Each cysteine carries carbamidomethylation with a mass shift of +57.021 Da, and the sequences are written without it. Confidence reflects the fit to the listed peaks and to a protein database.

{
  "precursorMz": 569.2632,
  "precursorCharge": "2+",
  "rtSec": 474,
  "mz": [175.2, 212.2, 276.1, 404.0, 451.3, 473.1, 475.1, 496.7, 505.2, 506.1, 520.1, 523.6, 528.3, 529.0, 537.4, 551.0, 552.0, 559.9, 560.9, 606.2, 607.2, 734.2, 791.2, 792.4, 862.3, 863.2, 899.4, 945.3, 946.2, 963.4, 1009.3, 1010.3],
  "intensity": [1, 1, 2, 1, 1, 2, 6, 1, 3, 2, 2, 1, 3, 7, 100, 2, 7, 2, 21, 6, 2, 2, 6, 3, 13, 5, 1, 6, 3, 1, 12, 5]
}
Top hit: KM[Oxidation]AGQMGNER
ID confidence: 99%
Modified residues: oxidation on M2; Molecular formula: C43H76N16O16S2; Theoretical neutral mass: 1136.5067 Da; Precursor mass error: +4.6 ppm; Explained intensity: 41%; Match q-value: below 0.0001; Protein match: Large ribosomal subunit protein uL3 (rplC, P60440); Position in protein: 160-169; Order taken from the database: G7-E9
Explained peaks: 475.1 (y4); 606.2 (y5); 734.2 (y6); 791.2 (y7); 862.3 (y8); 1009.3 (y9); 505.2 (y9^2); 276.1 (b2); 404.0 (b4); 963.4 (b9); 945.3 (b9-18); 560.9 (precursor-17^2); 607.2 (y5 iso1); 792.4 (y7 iso1); 863.2 (y8 iso1); 1010.3 (y9 iso1)

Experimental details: Sample from Escherichia coli. Sample conditions: material: cells. The proteins were cleaved with trypsin. Mass spectrometer LTQ Orbitrap Elite, fragmentation CID. Fragment masses are of low resolution, good to about 0.5 m/z.